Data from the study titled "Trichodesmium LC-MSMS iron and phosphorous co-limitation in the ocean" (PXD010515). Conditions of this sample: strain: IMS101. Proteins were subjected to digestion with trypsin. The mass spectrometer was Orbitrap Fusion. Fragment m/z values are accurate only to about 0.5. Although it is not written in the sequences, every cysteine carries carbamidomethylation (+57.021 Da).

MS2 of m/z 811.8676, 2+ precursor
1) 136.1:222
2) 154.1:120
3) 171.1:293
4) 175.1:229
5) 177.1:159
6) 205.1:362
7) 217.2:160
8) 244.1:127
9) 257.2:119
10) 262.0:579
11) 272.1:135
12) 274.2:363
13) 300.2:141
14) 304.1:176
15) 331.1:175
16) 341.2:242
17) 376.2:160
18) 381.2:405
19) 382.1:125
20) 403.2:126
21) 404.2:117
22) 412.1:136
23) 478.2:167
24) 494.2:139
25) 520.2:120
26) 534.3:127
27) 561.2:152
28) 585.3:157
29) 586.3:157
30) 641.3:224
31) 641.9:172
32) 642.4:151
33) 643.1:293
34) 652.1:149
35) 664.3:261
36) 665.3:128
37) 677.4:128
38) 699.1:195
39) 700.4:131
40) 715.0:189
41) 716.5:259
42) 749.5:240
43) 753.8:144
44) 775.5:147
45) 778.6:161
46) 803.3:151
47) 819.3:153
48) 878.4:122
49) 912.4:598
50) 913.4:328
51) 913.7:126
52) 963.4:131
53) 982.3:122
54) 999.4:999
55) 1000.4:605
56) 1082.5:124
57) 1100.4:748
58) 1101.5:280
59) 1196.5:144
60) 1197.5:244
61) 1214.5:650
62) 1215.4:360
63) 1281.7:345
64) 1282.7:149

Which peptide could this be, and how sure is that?
FGGFNTSTFCTEVR, probability 99%

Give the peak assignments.
175.1 -> y1, 274.2 -> y2, 403.2 -> y3, 664.3 -> y5, 912.4 -> y7, 999.4 -> y8, 1100.4 -> y9, 1214.5 -> y10, 205.1 -> b2, 262.0 -> b3, 982.3 -> y8-NH3, 1082.5 -> y9-H2O, 1196.5 -> y10-H2O, 1197.5 -> y10-NH3, 244.1 -> b3-H2O, 177.1 -> a2, 381.2 -> a4, 665.3 -> y5 13C, 913.4 -> y7 13C, 1000.4 -> y8 13C, 1101.5 -> y9 13C, 1215.4 -> y10 13C

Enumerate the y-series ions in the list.
y1, y2, y3, y5, y7, y8, y9 and y10.